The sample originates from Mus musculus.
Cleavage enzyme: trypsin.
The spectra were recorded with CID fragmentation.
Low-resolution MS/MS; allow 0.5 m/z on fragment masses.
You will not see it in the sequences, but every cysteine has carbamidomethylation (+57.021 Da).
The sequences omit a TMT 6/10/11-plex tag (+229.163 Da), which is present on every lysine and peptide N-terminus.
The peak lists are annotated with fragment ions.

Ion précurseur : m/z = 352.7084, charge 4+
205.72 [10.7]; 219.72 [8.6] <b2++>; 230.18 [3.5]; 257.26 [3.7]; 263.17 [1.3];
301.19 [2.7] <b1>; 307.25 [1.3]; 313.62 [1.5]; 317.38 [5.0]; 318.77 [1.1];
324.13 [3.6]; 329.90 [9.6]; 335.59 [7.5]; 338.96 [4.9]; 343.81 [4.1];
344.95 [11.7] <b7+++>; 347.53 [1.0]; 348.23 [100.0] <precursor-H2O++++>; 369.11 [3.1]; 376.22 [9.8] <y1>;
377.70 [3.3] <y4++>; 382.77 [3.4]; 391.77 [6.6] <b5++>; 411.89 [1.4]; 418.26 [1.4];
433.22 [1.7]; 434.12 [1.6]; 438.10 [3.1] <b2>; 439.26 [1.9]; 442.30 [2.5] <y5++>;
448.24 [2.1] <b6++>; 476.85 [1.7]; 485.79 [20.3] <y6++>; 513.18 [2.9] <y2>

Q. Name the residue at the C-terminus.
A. Lysine (K).

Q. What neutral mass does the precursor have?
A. In daltons, 1406.804, from (m/z − 1.00728) × 4.

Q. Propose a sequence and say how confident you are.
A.
1) AHSEQIHK 99%